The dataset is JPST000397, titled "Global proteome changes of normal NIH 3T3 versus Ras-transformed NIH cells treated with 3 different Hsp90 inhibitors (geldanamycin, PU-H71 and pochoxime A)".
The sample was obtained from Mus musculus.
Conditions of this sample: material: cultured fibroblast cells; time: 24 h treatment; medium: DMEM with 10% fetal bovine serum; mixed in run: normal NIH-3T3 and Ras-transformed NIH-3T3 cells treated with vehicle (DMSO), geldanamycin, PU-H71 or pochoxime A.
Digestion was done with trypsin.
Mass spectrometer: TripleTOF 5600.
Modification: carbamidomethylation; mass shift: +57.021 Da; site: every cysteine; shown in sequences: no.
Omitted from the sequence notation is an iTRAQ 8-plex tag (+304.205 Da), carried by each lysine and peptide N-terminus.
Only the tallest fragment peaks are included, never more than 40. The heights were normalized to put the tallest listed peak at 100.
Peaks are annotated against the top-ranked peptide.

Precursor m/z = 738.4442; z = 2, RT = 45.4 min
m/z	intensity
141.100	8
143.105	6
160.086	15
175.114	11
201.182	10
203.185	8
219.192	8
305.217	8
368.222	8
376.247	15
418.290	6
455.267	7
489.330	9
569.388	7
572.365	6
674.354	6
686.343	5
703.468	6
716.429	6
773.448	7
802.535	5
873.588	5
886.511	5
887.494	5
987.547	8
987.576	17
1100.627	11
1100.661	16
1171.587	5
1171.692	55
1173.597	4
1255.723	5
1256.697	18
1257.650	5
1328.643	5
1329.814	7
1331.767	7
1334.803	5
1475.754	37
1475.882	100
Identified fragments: 674.354: y6, 773.448: y7 +V, 886.511: y8 +L, 987.576: y9 +T, 1100.661: y10 +L, 376.247: b1 +A, 489.330: b2 +L, 703.468: b4 +TL, 802.535: b5 +V, 873.588: b6 +A, 455.267: y4-NH3, 572.365: b3-H2O
ID: ALTLVAMSPLR [99%]
Error: -7.4 ppm
Matched intensity: 21%
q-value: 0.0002
Protein: Cullin-associated NEDD8-dissociated protein 2 (Cand2, Q6ZQ73)
Protein positions: 632-642
Neutral mass: 1474.874 Da